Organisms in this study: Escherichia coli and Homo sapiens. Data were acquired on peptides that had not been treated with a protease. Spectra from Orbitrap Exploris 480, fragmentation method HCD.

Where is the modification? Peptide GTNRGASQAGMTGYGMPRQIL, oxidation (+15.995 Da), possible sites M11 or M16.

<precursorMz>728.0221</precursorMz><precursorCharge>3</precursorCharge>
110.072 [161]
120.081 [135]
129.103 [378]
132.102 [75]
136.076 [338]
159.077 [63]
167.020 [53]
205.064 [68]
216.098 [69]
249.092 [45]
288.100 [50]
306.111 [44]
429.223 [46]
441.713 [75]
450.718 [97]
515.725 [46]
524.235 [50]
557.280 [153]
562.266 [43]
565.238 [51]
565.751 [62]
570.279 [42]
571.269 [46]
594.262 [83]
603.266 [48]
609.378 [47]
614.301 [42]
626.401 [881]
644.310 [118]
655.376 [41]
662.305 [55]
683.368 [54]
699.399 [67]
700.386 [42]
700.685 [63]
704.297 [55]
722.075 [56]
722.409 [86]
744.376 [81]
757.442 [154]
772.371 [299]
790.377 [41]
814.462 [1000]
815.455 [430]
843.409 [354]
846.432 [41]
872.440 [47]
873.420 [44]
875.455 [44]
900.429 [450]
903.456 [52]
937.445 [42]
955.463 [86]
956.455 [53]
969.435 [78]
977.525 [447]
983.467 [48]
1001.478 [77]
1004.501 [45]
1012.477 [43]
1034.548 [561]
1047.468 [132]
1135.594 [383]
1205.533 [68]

The location is M11: GTNRGASQAGM[Oxidation]TGYGMPRQIL. Modification at M11 explains y7 at 814.462, y8 at 977.525 and y9 at 1034.548; modification at M16 does not.

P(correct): 0.99
Peak labels:
| m/z | ion |
|---|---|
| 814.462 | y7 |
| 626.401 | y5 |
| 1034.548 | y9 |
| 900.429 | b10 |
| 977.525 | y8 |
| 1135.594 | y10 |
| 843.409 | b9 |
| 136.076 | imm(Y) |
| 772.371 | b8 |
| 757.442 | y6 |
| 557.280 | b6 |
| 1047.468 | b11 |
| 644.310 | b7 |
| 450.718 | b10^2 |
| 955.463 | y18^2 |
| 594.262 | b13-18^2 |
| 744.376 | a8 |
| 969.435 | b19^2 |
| 132.102 | y1 |
| 441.713 | b10-18^2 |
| 216.098 | internal-TN |
| 1205.533 | b13 |
| 205.064 | internal-GM[Oxidation] |
| 159.077 | b2 |
| 565.751 | b12-18^2 |
| 288.100 | internal-GM[Oxidation]T-18 |
| 524.235 | b11^2 |
| 983.467 | b11-64 |
| 603.266 | b13^2 |
| 872.440 | a10 |
| 609.378 | y5-17 |
| 515.725 | b11-17^2 |
| 429.223 | b4 |
| 249.092 | internal-M[Oxidation]T |
| 306.111 | internal-GM[Oxidation]T |